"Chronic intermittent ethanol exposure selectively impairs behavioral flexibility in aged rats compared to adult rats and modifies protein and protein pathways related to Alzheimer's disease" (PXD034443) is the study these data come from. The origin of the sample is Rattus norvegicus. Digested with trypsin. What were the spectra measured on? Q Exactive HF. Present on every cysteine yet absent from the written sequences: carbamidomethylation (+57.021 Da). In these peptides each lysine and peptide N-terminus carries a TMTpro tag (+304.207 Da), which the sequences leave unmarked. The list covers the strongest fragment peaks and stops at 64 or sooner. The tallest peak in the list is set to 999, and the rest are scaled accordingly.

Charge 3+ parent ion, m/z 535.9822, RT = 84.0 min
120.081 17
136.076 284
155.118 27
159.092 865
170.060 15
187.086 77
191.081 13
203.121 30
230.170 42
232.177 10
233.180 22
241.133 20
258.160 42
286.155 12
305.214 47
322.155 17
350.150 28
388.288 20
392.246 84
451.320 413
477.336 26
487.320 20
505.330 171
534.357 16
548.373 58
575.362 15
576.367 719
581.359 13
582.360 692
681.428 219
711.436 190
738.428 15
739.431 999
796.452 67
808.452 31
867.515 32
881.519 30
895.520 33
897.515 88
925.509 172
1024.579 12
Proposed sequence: SLAYWVMK (0.99)
PTMs: only the fixed ones; Monoisotopic mass: 1604.9246 Da; Mass error: +0.1 ppm; Bond coverage: 7 of 7; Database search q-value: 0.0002; Protein match: Dmx-like 2 (Dmxl2, F1M3W5); Protein positions: 1800-1807
Peak annotations: imm(Y) at 136.076, imm(W) at 159.092, internal-WV-CO at 258.160, internal-WV at 286.155, whole tag at 305.214, internal-YW-CO at 322.155, internal-YW at 350.150, b1 at 392.246, y1 at 451.320, a2 at 477.336, b2-H2O at 487.320, b2 at 505.330, a3 at 548.373, b3 at 576.367, y2 at 582.360, y3 at 681.428, a4 at 711.436, b4 at 739.431, y4 at 867.515, a5 at 897.515, b5 at 925.509, b6 at 1024.579